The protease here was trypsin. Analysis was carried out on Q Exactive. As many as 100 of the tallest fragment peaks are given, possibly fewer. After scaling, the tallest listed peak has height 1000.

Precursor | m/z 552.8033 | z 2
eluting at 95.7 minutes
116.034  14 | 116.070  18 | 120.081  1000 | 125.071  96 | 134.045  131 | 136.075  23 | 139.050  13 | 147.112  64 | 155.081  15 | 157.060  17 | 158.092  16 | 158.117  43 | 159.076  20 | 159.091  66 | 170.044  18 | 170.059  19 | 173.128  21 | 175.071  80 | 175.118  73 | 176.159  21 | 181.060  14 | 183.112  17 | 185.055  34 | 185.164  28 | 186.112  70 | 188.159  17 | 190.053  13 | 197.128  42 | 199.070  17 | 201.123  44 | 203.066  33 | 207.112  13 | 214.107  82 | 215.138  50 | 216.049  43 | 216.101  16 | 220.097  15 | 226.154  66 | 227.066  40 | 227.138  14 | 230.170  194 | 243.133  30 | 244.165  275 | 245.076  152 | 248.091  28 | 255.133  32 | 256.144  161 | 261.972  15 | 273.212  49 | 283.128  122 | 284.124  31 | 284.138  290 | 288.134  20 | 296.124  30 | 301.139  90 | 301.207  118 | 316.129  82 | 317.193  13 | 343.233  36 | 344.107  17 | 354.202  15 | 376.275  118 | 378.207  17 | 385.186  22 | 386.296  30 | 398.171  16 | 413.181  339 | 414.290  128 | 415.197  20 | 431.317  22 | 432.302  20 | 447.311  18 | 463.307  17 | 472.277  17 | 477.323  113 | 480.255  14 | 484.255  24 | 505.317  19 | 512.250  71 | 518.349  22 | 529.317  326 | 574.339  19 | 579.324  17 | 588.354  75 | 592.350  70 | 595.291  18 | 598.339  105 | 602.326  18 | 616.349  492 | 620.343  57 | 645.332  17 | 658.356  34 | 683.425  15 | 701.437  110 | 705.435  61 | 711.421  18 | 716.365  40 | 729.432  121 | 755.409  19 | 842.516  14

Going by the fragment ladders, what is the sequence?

The precursor, m/z 552.8033 with charge state 2+, has neutral mass 1103.592 Da.

b ladder, read from the N-terminal end, beginning with a proton (1.007):
b1 301.207: +300.200 = A with the terminal +229.16
b2 414.290: +113.083 = L/I
b3 529.317: +115.027 = possibly D
b4 616.349: +87.032 = S
b5 729.432: +113.083 = L/I
b6 842.516: +113.084 = L/I
From the last b ion to the whole peptide (MH+, less water): 244.07 = a gap that fits D + E, or M(+15.99) + P (order open)

So far the sequence reads [TMT6plex]-AL[gap 115.027]SLL[gap 244.07], with masses in place of the unread parts. Leu and Ile weigh the same, so both are written L.

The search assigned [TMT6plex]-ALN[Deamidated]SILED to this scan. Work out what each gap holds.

115.027 Da is N[Deamidated], whose residues add up to 115.027.
244.07 Da is ED, whose residues add up to 244.070.
Whole peptide: calculated 1103.591 Da, measured 1103.592.

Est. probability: 99%
Peak identities: 616.349: b4, 529.317: b3, 230.170: cleaved tag, 245.076: y2-18, 134.045: y1, 414.290: b2, 729.432: b5, 301.207: b1, 701.437: a5, 598.339: b4-18, 588.354: a4, 273.212: a1, 386.296: a2, 711.421: b5-18, 842.516: b6, 116.034: y1-18